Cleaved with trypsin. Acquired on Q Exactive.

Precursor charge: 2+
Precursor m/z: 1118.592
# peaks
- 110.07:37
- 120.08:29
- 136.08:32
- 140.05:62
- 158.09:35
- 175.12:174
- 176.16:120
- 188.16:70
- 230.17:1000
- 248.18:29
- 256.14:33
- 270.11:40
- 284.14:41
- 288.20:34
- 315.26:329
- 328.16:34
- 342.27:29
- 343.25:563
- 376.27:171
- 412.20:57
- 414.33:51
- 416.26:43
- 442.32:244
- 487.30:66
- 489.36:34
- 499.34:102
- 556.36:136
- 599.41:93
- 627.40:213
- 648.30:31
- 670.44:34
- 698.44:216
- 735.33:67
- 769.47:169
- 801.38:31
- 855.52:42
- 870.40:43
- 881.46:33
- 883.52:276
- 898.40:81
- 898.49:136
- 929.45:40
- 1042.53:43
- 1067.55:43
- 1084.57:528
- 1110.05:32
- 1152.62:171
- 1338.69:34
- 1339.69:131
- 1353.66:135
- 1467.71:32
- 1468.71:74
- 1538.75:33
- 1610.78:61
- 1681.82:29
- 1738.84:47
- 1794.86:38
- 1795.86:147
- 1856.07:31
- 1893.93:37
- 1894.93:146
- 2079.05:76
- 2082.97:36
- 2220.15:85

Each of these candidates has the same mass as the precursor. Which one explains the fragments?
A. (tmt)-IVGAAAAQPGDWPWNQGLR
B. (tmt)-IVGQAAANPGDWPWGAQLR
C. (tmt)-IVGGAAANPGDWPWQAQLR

Answer: C ((tmt)-IVGGAAANPGDWPWQAQLR). Matching b and y ions: 7 for A, 14 for B and 21 for C.

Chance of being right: 99%
Peak annotations: y(1) = 175.12 | y(2) = 288.20 | y(3) = 416.26 | y(4) = 487.30 | y(7) = 898.49 | y(8) = 1084.57 | y(11) = 1353.66 | y(12) = 1467.71 | y(13) = 1538.75 | y(17) = 1794.86 | y(18) = 1893.93 | b(1) = 343.25 | b(2) = 442.32 | b(3) = 499.34 | b(4) = 556.36 | b(5) = 627.40 | b(6) = 698.44 | b(7) = 769.47 | b(8) = 883.52 | b(11) = 1152.62 | b(12) = 1338.69 | y(1)-17 = 158.09 | y(7)-17 = 881.46 | a(1) = 315.26 | a(2) = 414.33 | a(5) = 599.41 | a(6) = 670.44 | a(8) = 855.52 | int. WP-28 = 256.14 | int. PGD = 270.11 | int. WP = 284.14 | int. QAQ = 328.16 | int. PWQ = 412.20 | whole tag = 230.17